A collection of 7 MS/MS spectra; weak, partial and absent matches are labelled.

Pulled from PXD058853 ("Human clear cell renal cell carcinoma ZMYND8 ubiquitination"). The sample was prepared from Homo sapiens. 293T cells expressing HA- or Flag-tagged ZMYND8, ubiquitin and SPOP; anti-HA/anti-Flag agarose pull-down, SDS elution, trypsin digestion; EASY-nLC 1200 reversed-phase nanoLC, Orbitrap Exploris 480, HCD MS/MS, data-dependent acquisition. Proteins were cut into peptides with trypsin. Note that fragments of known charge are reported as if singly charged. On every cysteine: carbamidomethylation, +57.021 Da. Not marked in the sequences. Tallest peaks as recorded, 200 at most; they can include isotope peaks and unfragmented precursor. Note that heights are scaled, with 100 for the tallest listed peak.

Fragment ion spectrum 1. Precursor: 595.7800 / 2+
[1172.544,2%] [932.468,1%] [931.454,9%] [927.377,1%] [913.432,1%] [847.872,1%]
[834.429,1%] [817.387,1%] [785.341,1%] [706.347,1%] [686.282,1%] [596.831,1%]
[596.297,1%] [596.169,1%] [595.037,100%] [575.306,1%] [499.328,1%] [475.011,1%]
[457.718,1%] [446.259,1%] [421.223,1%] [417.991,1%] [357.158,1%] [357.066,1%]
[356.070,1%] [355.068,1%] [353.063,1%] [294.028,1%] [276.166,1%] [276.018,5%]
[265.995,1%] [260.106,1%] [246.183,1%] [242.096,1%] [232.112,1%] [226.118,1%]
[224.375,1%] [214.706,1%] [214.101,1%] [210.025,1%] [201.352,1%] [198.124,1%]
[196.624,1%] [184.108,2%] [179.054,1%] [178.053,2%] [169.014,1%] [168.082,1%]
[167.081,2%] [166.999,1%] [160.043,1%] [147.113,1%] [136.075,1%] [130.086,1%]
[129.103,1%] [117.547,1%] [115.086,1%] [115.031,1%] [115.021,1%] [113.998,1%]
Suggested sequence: QMPQMEAEVK
ID confidence: high, 99%
Other possibilities: n/a
Modified residues: none
Precursor mass error: -1.4 ppm
Termini: one end was not made by the enzyme
Assigned peaks: 147.113: y_1, 246.183: y_2, 446.259: y_4, 575.306: y_5, 706.347: y_6, 931.454: y_8, 260.106: b_2, 357.158: b_3, 129.103: y_1-H2O, 130.086: y_1-NH3, 817.387: y_7-NH3, 913.432: y_8-H2O, 457.718: y_8-NH3++, 242.096: b_2-H2O, 927.377: b_8-H2O, 232.112: a_2, 686.282: int PQMEAE

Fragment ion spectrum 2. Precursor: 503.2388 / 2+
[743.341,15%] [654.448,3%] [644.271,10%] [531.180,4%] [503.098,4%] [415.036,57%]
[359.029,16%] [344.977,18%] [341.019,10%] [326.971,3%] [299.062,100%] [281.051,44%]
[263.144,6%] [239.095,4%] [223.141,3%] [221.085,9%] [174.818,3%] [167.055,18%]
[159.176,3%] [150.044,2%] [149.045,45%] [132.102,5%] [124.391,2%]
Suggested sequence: HDDYLVML
ID confidence: fairly high, 90%
Other possibilities: n/a
Modified residues: none
Precursor mass error: -0.7 ppm
Termini: one end was not made by the enzyme
Assigned peaks: 132.102: y_1, 263.144: y_2, 644.271: b_5, 743.341: b_6

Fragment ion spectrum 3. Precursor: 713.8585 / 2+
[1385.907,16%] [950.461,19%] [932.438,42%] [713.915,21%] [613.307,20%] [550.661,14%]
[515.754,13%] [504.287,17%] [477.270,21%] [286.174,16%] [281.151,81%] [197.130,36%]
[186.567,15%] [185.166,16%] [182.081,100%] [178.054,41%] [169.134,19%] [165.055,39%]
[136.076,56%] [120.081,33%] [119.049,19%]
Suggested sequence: ALTFAETSEPVVY
ID confidence: fairly high, 90%
Other possibilities: n/a
Modified residues: none
Precursor mass error: -0.2 ppm
Termini: one end was not made by the enzyme
Assigned peaks: 182.081: y_1, 281.151: y_2, 477.270: y_4, 286.174: b_3, 504.287: b_5, 950.461: b_9, 932.438: b_9-H2O, 169.134: int PV-CO, 197.130: int PV, 120.081: immonium F, 136.076: immonium Y

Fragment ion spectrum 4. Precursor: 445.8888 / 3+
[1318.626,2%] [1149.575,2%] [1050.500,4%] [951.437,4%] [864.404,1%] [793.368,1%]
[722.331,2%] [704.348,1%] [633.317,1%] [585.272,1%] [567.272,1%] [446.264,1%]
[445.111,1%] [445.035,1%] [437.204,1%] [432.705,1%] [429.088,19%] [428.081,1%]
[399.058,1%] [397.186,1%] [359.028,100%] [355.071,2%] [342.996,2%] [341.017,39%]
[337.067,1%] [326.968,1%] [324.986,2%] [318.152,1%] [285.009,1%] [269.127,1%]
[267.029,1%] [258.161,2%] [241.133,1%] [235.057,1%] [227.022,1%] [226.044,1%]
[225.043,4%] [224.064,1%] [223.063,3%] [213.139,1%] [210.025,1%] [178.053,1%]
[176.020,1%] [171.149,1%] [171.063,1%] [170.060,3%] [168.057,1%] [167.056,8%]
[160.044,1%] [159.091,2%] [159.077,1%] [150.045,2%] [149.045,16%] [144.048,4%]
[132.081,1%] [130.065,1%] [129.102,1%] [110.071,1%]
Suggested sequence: ASIQAASAESSGQK selected as M+1
ID confidence: low, 55%
Other possibilities: n/a
Assigned peaks: 318.152: y_6++, 793.368: y_8, 397.186: y_8++, 864.404: y_9, 432.705: y_9++, 159.077: b_2, 129.102: y_1-H2O

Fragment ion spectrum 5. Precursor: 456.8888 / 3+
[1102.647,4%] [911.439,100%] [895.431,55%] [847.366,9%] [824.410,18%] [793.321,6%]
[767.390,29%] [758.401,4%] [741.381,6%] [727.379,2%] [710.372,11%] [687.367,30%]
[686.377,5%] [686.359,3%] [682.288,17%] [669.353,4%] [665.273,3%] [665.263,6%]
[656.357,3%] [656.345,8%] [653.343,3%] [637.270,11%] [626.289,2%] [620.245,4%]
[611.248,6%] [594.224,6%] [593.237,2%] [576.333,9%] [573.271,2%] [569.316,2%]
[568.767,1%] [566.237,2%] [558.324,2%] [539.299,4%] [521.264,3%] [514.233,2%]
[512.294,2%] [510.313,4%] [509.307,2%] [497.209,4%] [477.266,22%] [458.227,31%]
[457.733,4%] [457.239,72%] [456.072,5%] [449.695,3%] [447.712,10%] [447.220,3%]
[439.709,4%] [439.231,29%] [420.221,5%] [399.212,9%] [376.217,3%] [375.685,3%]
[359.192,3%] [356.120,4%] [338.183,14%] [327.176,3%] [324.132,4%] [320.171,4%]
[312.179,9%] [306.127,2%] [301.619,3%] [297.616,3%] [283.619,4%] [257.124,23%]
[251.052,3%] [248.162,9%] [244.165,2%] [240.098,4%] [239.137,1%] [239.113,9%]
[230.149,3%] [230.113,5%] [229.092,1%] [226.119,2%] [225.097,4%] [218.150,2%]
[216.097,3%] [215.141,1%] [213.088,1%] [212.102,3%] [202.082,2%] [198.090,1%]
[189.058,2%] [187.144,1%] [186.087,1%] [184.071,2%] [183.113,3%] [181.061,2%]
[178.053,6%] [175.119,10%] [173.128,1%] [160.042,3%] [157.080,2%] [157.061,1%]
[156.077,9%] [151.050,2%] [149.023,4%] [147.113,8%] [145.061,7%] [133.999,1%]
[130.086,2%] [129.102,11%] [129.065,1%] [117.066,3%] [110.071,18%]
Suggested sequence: SQHSGNAQ[Ammonia-loss]VTQTK
ID confidence: fairly high, 90%
Other possibilities: n/a
Modified residues: ammonia loss on Q8
Precursor mass error: +1.2 ppm
Assigned peaks: 147.113: y_1, 248.162: y_2, 376.217: y_3, 477.266: y_4, 239.137: y_4++, 576.333: y_5, 687.367: y_6, 758.401: y_7, 216.097: b_2, 497.209: b_5, 611.248: b_6, 306.127: b_6++, 682.288: b_7, 793.321: b_8, 129.102: y_1-H2O, 130.086: y_1-NH3, 230.149: y_2-H2O, 359.192: y_3-NH3, 558.324: y_5-H2O, 669.353: y_6-H2O, 741.381: y_7-NH3, 568.767: y_11-NH3++, 198.090: b_2-H2O, 593.237: b_6-H2O, 594.224: b_6-NH3, 297.616: b_6-NH3++, 665.263: b_7-NH3, 110.071: immonium H

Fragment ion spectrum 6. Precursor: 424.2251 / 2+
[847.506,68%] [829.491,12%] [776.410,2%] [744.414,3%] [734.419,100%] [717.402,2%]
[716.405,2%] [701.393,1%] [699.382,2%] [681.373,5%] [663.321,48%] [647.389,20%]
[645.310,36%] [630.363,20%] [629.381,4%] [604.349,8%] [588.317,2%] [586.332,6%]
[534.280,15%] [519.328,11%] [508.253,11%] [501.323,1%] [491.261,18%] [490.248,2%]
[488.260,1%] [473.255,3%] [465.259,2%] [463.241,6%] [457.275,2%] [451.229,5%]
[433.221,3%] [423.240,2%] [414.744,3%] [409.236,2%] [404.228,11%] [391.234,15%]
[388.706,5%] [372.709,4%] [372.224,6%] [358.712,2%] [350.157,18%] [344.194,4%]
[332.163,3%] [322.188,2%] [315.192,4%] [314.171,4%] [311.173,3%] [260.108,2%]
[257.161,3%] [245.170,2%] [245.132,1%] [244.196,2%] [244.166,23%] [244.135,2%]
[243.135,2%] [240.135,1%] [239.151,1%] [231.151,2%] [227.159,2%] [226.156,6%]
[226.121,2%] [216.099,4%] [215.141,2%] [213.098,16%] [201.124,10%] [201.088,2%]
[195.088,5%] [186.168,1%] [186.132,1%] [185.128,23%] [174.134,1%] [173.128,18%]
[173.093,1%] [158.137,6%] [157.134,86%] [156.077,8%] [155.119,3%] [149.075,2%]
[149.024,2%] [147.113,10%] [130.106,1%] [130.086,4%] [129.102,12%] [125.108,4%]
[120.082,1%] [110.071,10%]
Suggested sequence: AIEALHGH
ID confidence: high, 99%
Other possibilities: n/a
Modified residues: none
Precursor mass error: +1.0 ppm
Termini: one end was not made by the enzyme
Assigned peaks: 156.077: y_1, 213.098: y_2, 350.157: y_3, 463.241: y_4, 534.280: y_5, 663.321: y_6, 332.163: y_6++, 776.410: y_7, 388.706: y_7++, 185.128: b_2, 314.171: b_3, 195.088: y_2-H2O, 645.310: y_6-H2O, 157.134: a_2, 322.188: int ALH, 451.229: int EALH, 110.071: immonium H, 158.137: a_2 iso1, 186.132: b_2 iso1

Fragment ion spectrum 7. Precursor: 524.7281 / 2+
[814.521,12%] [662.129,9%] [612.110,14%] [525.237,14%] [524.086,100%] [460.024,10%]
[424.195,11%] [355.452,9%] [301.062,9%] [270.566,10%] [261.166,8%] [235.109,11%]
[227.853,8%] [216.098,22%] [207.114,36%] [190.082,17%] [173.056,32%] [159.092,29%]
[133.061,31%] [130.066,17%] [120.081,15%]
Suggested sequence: SQGVDWWGN
ID confidence: medium, 70%
Other possibilities: n/a
Assigned peaks: 133.061: y_1, 190.082: y_2, 216.098: b_2, 173.056: y_2-NH3, 159.092: immonium W